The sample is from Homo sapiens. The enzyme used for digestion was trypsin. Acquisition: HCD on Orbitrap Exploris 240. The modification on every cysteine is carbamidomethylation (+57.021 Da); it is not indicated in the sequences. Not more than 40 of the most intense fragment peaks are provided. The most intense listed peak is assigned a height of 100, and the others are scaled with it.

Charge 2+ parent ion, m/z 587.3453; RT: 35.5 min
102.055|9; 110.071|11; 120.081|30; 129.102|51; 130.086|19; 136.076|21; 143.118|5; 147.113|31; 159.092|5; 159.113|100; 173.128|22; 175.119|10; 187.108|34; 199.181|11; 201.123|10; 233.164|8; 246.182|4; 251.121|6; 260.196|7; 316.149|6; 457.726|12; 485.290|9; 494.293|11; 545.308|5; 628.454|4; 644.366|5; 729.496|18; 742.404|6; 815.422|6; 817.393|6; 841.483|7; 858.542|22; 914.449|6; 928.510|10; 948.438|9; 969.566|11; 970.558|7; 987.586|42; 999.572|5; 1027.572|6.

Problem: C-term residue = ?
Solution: Residue: lysine (K).

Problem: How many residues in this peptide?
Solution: Length: 10 residues.

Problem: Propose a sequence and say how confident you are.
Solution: SVEETLRLVK
Confidence: high, 99%

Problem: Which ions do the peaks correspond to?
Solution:
mz,ion
159.11,a2
129.10,y1-H2O
987.59,y8
187.11,b2
147.11,y1
858.54,y7
130.09,y1-NH3
729.50,y6
494.29,y8++
969.57,y8-H2O
928.51,b8
102.06,E immonium
485.29,y8-H2O++
970.56,y8-NH3
316.15,b3
1027.57,b9
815.42,b7
246.18,y2
628.45,y5

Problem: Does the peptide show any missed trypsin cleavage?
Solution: Yes, 1: after R7.

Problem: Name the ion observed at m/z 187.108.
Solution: The peak at m/z 187.108 is b2: the first 2 residues (SV), charge 1+.